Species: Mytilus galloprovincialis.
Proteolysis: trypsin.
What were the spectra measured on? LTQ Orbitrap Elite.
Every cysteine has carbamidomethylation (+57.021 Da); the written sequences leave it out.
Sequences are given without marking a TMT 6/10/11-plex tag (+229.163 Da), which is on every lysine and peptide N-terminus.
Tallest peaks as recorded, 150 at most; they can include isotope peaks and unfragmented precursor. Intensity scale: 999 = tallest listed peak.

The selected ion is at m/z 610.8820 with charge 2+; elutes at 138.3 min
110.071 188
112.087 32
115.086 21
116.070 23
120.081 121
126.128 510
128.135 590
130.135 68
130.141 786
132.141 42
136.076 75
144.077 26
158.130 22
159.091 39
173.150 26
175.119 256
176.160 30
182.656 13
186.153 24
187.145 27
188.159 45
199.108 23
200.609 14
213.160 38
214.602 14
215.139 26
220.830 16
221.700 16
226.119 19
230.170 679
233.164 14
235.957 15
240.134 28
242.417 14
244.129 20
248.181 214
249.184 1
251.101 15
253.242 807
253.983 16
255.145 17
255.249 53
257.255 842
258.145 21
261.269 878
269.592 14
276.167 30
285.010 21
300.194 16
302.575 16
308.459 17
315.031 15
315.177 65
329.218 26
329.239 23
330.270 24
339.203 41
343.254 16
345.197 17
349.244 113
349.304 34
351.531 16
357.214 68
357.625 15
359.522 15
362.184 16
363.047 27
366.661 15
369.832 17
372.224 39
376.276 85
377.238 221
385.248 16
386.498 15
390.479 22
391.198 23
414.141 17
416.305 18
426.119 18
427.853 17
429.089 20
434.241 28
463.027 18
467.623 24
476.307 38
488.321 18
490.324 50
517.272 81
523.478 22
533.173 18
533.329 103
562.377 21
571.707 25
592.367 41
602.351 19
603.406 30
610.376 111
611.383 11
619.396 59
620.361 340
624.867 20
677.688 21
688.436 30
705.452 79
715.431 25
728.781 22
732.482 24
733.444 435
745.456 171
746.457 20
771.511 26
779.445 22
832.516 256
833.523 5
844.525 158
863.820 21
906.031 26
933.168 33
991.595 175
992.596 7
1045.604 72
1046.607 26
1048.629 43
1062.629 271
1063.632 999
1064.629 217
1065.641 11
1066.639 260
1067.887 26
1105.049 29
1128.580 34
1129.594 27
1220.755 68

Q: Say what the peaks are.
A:
y1 +R	175.12
y2 +T	276.17
y4 +VL	488.32
y6 +SI	688.44
y7 +G	745.46
y8 +V	844.53
b1 +F	377.24
b2 +V	476.31
b3 +G	533.33
b4 +S	620.36
b5 +I	733.44
b6 +V	832.52
y3-NH3	372.22
b4-H2O	602.35
b5-H2O	715.43
a1	349.24
a4	592.37
a5	705.45
p	1220.76
VGS-H2O internal	226.12
GSI-H2O internal	240.13
VGS internal	244.13
GSI internal	258.15
SIV internal	300.19
VGSI internal	357.21
R-NH3 immonium	112.09
F immonium	120.08
cleaved tag	230.17
reporter ion	126.13
reporter ion	128.14
reporter ion	130.14
reporter ion	130.14
y7 isotope	746.46
b6 isotope	833.52

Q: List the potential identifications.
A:
1. FVGSIVLTR (prob. 99%)

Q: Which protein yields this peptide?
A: Aubergine (MGAL_10B073040, A0A8B6G8F3), residues 313 to 321 (not unique: other genes encoding it, 1).

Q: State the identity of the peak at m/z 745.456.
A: Assignment for m/z 745.456: y7, i.e. the last 7 residues (GSIVLTR), charge 1+.

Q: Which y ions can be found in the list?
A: y1, y2, y4, y6, y7 and y8.